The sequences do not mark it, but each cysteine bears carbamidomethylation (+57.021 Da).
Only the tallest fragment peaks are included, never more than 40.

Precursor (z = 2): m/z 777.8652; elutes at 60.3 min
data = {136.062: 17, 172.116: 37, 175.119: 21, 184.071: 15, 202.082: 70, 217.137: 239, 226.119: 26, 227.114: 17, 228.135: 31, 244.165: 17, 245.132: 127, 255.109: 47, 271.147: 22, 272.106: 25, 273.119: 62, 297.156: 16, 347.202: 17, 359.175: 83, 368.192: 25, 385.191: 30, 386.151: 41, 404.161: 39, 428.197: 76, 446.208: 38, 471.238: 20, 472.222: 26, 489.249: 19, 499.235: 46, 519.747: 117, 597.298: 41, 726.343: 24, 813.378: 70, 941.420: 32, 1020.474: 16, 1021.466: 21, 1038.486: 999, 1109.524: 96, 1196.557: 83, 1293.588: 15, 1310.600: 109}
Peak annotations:
mz,ion
175.119,y1
347.202,y3
597.298,y5
726.343,y6
813.378,y7
1038.486,y9
519.747,y9^2+
1109.524,y10
1196.557,y11
1310.600,y12
245.132,b2
359.175,b3
446.208,b4
1020.474,y9-H2O
1021.466,y9-NH3
428.197,b4-H2O
499.235,b5-H2O
217.137,a2
184.071,internal NS-H2O
202.082,internal NS
226.119,internal PQ
228.135,internal IN
255.109,internal NSA-H2O
273.119,internal NSA
297.156,internal APQ
Potential peptides: {"MINSAPQSESYATR": "99%"}
Calculated monoisotopic mass: 1553.7144 Da; Bond coverage: 9 of 13; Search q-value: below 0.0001; Source protein: Glycerol kinase (glpK, P63741); Protein positions: 321-334; Observed mass: 1553.716 Da; Order not fixed by the main ion series: M1-I2, P6-Q7, S10-Y11, A12-T13

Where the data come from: Organism: Staphylococcus aureus. The proteins underwent trypsin digestion.